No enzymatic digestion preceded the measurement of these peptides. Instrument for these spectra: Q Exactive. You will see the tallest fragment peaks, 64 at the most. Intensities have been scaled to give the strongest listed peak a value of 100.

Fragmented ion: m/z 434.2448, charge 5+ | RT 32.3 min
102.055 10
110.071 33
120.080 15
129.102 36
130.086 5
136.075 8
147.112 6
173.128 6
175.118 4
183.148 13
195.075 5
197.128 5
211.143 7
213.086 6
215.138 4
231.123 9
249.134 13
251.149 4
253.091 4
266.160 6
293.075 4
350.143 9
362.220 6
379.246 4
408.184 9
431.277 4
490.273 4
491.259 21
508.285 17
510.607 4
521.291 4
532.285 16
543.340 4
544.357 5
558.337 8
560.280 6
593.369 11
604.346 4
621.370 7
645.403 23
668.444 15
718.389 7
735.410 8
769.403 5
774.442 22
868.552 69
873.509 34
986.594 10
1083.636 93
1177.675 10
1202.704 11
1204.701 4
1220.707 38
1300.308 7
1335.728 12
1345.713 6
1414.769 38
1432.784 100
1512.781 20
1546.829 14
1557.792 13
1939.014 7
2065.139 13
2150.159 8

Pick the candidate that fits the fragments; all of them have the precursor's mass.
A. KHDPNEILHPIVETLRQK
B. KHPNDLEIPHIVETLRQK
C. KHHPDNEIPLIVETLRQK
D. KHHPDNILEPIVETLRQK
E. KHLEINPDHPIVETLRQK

KHLEINPDHPIVETLRQK (E). How many b and y ions match? 10 for A, 9 for B, 8 for C, 9 for D and 16 for E.

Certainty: 99%
Assigned peaks: 102.06 is imm(E), 110.07 is imm(H), 129.10 is y1-H2O, 130.09 is y1-NH3, 147.11 is y1, 183.15 is int PI-CO, 197.13 is int TL-H2O, 211.14 is int PI, 213.09 is int PD, 215.14 is int TL, 249.13 is b2-NH3, 251.15 is int HL, 253.09 is int DH, 266.16 is b2, 350.14 is int PDH, 362.22 is b3-NH3, 379.25 is b3, 490.27 is b4-H2O, 491.26 is b4-NH3, 508.29 is b4, 544.36 is y4, 560.28 is int PDHPI, 604.35 is b5-NH3, 621.37 is b5, 645.40 is y5, 718.39 is b6-NH3, 735.41 is b6, 774.44 is y6, 873.51 is y7, 986.59 is y8, 1083.64 is y9, 1202.70 is y10-H2O, 1220.71 is y10, 1335.73 is y11, 1414.77 is y12-H2O, 1432.78 is y12, 1546.83 is y13